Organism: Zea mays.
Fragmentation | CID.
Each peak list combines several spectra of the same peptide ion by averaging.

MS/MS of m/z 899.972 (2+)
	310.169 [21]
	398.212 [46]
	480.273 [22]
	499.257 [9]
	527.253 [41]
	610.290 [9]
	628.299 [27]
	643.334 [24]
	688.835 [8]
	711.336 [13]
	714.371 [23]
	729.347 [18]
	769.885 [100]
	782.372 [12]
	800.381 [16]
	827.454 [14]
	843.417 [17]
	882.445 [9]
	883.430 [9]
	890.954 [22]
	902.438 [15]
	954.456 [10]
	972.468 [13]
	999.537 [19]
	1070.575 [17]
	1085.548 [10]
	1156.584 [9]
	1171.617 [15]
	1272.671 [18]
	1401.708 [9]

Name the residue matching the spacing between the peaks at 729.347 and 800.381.
gap=71.034; residue=alanine (A); residue mass=71.037

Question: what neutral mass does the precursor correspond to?
From (m/z − 1.00728) × 2 we get 1797.929 Da.

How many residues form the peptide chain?
A total of 16 residues.

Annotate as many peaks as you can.
* 310.169 = y2
* 398.212 = b3
* 480.273 = y4
* 499.257 = a4
* 527.253 = b4
* 610.290 = b5-H2O
* 628.299 = b5
* 643.334 = y5
* 688.835 = b13 2+
* 711.336 = b6-H2O
* 714.371 = y6
* 729.347 = b6
* 769.885 = y14 2+
* 782.372 = b7-H2O
* 800.381 = b7
* 827.454 = y7
* 843.417 = y15 2+
* 890.954 = parent-H2O 2+
* 954.456 = b9-H2O
* 972.468 = b9
* 999.537 = y9
* 1070.575 = y10
* 1085.548 = b10
* 1156.584 = b11
* 1171.617 = y11
* 1272.671 = y12
* 1401.708 = y13

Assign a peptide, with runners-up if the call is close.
{"LFHETTATALAYGIYK": "99%"}

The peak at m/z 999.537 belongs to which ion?
Peak m/z 999.537 -> y9: the last 9 residues (TALAYGIYK), charge 1+.

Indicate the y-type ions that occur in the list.
y2, y4, y5, y6, y7, y9, y10, y11, y12, y13, y14 and y15.

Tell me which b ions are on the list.
b3, b4, b5, b6, b7, b9, b10, b11 and b13.

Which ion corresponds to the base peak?
mz=769.885; ion=y14 2+; description=the last 14 residues (HETTATALAYGIYK), charge 2+